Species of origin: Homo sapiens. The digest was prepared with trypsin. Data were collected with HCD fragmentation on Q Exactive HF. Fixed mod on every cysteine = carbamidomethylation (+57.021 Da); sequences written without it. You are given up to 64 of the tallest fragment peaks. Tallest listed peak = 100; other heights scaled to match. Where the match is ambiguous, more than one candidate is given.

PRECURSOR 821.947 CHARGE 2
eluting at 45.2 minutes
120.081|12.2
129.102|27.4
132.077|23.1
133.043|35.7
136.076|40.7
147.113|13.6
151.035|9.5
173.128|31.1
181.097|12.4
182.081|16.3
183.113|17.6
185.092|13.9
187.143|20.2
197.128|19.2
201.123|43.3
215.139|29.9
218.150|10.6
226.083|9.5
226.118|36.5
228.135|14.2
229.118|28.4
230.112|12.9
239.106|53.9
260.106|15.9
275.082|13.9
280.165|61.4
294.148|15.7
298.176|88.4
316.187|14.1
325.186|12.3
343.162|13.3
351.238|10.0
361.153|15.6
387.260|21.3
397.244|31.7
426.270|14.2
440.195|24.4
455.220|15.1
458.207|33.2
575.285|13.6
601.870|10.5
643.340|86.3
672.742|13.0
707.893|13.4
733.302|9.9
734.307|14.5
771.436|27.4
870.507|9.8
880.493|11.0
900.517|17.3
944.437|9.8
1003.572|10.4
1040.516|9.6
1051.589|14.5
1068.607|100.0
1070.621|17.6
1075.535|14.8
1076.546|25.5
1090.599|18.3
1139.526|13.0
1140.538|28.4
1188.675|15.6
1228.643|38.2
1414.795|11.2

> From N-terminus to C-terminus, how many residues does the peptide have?
15 residues in total.

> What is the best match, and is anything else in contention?
  LTTVCPTVKPQTQGL (very high, 99%)

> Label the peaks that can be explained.
643.340 y6 | 771.436 y7 | 870.507 y8 | 1068.607 y10 | 1228.643 y11 | 215.139 b2 | 316.187 b3 | 575.285 b5 | 197.128 b2-H2O | 298.176 b3-H2O | 397.244 b4-H2O | 187.143 a2 | 361.153 int TVC | 426.270 int PTVK | 458.207 int TVCP | 133.043 imm C(cam)

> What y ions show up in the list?
y6, y7, y8, y10 and y11.

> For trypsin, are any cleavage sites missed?
Missed cleavages: none.

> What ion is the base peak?
The ion y10 gives the peak at m/z 1068.607; it corresponds to the last 10 residues (PTVKPQTQGL), charge 1+.

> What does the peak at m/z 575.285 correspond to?
The identity of the m/z 575.285 peak is b5: the first 5 residues (LTTVC), charge 1+.